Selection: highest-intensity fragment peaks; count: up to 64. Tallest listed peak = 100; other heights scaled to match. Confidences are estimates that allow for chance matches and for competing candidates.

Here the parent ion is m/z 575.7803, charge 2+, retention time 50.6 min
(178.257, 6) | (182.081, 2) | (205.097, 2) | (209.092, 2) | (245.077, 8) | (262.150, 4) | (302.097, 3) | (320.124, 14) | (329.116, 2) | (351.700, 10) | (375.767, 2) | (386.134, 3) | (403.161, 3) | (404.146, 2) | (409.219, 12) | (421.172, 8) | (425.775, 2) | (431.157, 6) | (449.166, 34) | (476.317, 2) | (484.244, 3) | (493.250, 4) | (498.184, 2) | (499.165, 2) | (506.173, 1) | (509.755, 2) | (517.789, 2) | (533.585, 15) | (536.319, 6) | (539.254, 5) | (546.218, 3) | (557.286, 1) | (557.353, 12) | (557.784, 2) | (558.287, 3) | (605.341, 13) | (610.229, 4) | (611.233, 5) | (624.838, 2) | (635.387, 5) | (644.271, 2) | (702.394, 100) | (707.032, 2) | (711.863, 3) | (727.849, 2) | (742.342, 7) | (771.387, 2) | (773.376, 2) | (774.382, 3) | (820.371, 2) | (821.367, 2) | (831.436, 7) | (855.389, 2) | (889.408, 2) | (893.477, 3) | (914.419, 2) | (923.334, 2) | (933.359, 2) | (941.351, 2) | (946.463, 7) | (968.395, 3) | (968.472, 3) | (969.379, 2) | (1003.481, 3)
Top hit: FGDEPPVFSR - 0.99
Formula: C53H75N13O16; Precursor mass error: +0.5 ppm; Bond coverage: 7 of 9; Protein's organism: Homo sapiens; Precursor neutral mass: 1149.546 Da; Residues the ladder does not order: P6-V7, S9-R10
Fragment assignments: 262.150 -> y2 +SR, 409.219 -> y3 +F, 605.341 -> y5 +PV, 702.394 -> y6 +P, 351.700 -> y6 2+, 831.436 -> y7 +E, 946.463 -> y8 +D, 1003.481 -> y9 +G, 205.097 -> b2 +FG, 320.124 -> b3 +D, 449.166 -> b4 +E, 546.218 -> b5 +P, 742.342 -> b7 +PV, 889.408 -> b8 +F, 431.157 -> b4-H2O, 421.172 -> a4, 245.077 -> internal DE, 302.097 -> internal GDE

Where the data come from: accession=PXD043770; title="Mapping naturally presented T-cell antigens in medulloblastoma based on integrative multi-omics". The biological source of the sample is Homo sapiens. Enzyme field: none; sample not digested. The mass spectrometer used was Orbitrap Fusion Lumos, with CID as the fragmentation method.